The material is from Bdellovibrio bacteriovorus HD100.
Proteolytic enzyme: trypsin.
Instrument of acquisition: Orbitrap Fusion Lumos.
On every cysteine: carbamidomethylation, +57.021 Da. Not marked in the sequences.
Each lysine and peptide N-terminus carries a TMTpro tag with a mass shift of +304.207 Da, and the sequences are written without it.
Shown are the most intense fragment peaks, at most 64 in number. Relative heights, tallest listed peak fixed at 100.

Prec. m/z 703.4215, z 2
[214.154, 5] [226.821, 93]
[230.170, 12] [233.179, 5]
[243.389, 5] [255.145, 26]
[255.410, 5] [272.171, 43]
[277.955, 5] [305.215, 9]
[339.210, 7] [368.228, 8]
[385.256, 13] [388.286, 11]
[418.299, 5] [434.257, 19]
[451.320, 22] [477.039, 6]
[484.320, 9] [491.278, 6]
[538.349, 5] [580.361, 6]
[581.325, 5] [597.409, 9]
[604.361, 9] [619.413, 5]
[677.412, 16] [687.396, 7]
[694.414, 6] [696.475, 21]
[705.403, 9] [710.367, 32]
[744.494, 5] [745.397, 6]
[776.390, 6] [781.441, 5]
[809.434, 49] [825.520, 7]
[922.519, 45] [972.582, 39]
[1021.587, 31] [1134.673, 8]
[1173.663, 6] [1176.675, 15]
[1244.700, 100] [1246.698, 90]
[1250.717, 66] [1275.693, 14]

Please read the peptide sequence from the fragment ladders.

A neutral mass of 1404.828 Da follows from the precursor at m/z 703.4215 with charge 2+.

y ladder, read from the C-terminal end, beginning with water plus a proton (19.018):
y2 272.171: +253.153 = possibly P + R
y3 385.256: +113.085 = L/I
y4 484.320: +99.064 = V
y5 597.409: +113.089 = L/I
y6 696.475: +99.066 = V
y7 825.520: +129.045 = E
y8 972.582: +147.062 = F
Step from the last y ion to MH+: 433.25 = E with the terminal +304.21

b series, read from the N-terminus, beginning at a proton (1.007):
b1 434.257: +433.250 = E with the terminal +304.21
b2 581.325: +147.068 = F
b3 710.367: +129.042 = E
b4 809.434: +99.067 = V
b5 922.519: +113.085 = L/I
b6 1021.587: +99.068 = V
b7 1134.673: +113.086 = L/I
Going from the last b ion to the whole peptide (MH+ minus water): 253.15 = possibly P + R

The steps fix EFEVLVL[gap 253.153], where a mass stands for residues that they leave open. L is written for L/I.

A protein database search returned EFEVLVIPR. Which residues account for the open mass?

253.153 Da is PR, whose residues add up to 253.154.
Its calculated mass is 1404.830 Da, and the precursor gives 1404.828.

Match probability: 99%
Peak assignments:
mz,ion
255.145,y2-NH3
272.171,y2
305.215,intact tag
368.228,y3-NH3
385.256,y3
434.257,b1
484.320,y4
581.325,b2
597.409,y5
694.414,precursor-H2O++
696.475,y6
710.367,b3
781.441,a4
809.434,b4
825.520,y7
922.519,b5
972.582,y8
1021.587,b6
1134.673,b7